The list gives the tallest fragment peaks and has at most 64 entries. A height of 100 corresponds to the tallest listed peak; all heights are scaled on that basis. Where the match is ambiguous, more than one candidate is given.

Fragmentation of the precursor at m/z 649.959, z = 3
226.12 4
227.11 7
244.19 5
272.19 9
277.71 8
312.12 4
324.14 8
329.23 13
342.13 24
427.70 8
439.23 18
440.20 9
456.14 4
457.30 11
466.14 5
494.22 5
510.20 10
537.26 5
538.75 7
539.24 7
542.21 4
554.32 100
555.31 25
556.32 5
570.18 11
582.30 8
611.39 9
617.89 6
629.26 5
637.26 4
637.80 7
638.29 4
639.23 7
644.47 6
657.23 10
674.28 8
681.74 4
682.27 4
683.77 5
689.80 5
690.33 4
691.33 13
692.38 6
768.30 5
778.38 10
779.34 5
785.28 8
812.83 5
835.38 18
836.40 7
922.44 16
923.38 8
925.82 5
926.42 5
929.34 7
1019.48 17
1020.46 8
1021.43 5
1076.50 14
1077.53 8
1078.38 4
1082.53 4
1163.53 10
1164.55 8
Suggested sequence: PPEDMSQSGPSGSHPQGPR
Est. probability: 0.99
Not ruled out: none
PTMs: none
Backbone bonds with an ion: 15 of 18
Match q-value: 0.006
From protein: Ribosomal RNA processing protein 1 homolog B (RRP1B, Q14684)
Location: 493-511
Peptide ends: one end was not made by the enzyme
Order taken from the database: P2-E3, D4-M5, P18-R19
Labelled peaks: 272.19 [y2], 277.71 [y5^2], 312.12 [y3-17], 324.14 [b3], 329.23 [y3], 439.23 [b4 or y4-18], 456.14 [b9-18^2], 457.30 [y4], 510.20 [y10^2], 537.26 [y5-17], 538.75 [y11^2], 554.32 [y5], 555.31 [y5 iso1], 570.18 [b5], 582.30 [y12^2], 639.23 [b6-18], 657.23 [b6], 674.28 [y6-17], 689.80 [y14^2], 691.33 [y6], 692.38 [y6 iso1], 768.30 [b7-17], 778.38 [y7], 779.34 [y7 iso1], 785.28 [b7], 812.83 [y16^2], 835.38 [y8], 836.40 [y8 iso1], 922.44 [y9], 923.38 [y9 iso1], 925.82 [y18^2], 929.34 [b9], 1019.48 [y10], 1020.46 [y10 iso1], 1076.50 [y11], 1077.53 [y11 iso1], 1163.53 [y12], 1164.55 [y12 iso1]

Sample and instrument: The sample originates from Homo sapiens. Experimental condition: strain: HEK293A; material: cells; genotype: co-transfected NTD-RRP1B and CTD-PP1g split TurboID; treatment: biotin labeling; time: 4 h biotin labeling; extract: streptavidin affinity purification, on-bead digestion. Digestion enzyme: trypsin. Acquisition: HCD on LTQ Orbitrap. MS2 resolution: low (0.5 m/z tolerance).